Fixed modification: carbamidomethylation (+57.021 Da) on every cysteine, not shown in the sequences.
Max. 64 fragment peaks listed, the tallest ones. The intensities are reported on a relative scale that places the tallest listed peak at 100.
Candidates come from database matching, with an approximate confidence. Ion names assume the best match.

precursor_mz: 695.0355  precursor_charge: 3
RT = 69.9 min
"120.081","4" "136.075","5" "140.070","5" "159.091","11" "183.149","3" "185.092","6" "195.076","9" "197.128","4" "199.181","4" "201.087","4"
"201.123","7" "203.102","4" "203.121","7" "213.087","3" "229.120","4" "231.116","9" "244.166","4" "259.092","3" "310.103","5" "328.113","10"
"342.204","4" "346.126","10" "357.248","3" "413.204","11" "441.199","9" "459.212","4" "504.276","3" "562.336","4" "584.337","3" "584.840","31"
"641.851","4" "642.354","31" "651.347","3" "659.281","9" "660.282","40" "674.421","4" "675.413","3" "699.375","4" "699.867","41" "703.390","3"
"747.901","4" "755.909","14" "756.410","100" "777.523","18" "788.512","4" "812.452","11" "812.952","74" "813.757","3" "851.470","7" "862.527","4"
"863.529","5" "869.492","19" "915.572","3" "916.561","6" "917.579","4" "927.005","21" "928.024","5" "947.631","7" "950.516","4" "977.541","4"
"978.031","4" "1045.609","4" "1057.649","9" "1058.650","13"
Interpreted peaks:
869.492,y7
584.840,y10^2+
642.354,y11^2+
699.867,y12^2+
756.410,y13^2+
812.952,y14^2+
927.005,y16^2+
346.126,b3
459.212,b4
851.470,y7-H2O
747.901,y13-NH3^2+
213.087,b2-H2O
328.113,b3-H2O
441.199,b4-H2O
203.102,a2
201.123,int SL
229.120,int DL
342.204,int DLL
120.081,imm(F)
Peptide call: ETDLLLDDSLVSIFGNR(+10)R(+10) 0.99
Modified residues: a heavy SILAC label on R17 and a heavy SILAC label on R18 | Elemental formula: C77[13C]12H147N17[15N]8O31 | Explained intensity: 57% | Species: Homo sapiens | Measured neutral mass: 2082.085 Da

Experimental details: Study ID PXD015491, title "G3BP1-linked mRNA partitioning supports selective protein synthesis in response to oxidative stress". The origin of the sample is Homo sapiens. The study asks how the stress granule nucleator G3BP1 partitions mRNAs and proteins under arsenite-induced oxidative stress in prostate cancer PC-3 cells. For proteomics, APEX proximity labelling compared heavy SILAC cells expressing APEX-G3BP1 with light SILAC cells expressing empty APEX vector, with or without arsenite. Biotinylated proteins were pulled down with streptavidin and the light and heavy samples were mixed per run. Sample details: strain: PC-3; material: cells; extract: streptavidin pull-down of APEX-biotinylated proteins; silac mix: light empty-vector APEX control and heavy APEX-G3BP1. Proteins were digested with trypsin. Spectra were recorded on Orbitrap Fusion Lumos using HCD fragmentation.